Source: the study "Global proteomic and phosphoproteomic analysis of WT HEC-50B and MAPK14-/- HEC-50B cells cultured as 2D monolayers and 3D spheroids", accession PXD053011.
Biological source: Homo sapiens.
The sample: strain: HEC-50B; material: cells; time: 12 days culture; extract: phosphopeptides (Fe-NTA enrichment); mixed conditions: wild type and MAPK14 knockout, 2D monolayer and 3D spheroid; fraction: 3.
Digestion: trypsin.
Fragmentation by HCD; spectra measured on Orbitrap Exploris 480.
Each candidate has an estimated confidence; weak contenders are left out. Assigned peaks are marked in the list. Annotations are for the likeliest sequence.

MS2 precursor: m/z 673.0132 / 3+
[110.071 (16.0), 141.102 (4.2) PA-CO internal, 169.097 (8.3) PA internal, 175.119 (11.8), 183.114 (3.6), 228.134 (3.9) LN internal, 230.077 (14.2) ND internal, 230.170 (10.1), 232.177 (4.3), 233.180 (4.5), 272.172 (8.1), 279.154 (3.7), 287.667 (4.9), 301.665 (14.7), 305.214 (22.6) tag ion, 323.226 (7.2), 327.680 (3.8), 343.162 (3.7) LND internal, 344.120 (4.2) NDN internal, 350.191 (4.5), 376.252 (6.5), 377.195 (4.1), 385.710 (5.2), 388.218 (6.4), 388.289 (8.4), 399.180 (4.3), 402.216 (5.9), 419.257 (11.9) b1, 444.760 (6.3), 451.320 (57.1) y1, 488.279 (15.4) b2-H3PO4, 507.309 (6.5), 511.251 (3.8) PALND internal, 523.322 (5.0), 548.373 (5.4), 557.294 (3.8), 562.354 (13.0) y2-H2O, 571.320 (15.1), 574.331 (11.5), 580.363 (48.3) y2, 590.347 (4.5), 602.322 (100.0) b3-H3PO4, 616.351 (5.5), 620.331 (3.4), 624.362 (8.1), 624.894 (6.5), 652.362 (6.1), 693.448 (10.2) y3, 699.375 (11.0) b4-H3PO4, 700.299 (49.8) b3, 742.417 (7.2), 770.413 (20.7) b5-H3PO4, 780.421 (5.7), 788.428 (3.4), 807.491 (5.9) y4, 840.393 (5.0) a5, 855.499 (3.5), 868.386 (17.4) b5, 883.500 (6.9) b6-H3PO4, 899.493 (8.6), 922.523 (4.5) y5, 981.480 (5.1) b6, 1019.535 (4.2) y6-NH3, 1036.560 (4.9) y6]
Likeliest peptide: [TMTpro]-NS[Phospho]NPALNDNLEK[TMTpro] (firm, 99%)
Chemical formula: C70[13C]14H140N19[15N]4O31P | Precursor error: +0.2 ppm | From protein: Chloride intracellular channel protein 1 (CLIC1, O00299) | Position in protein: 120-131 | Taxon: Homo sapiens | Observed mass: 2016.018 Da | Order taken from the database: S2-N3, P4-A5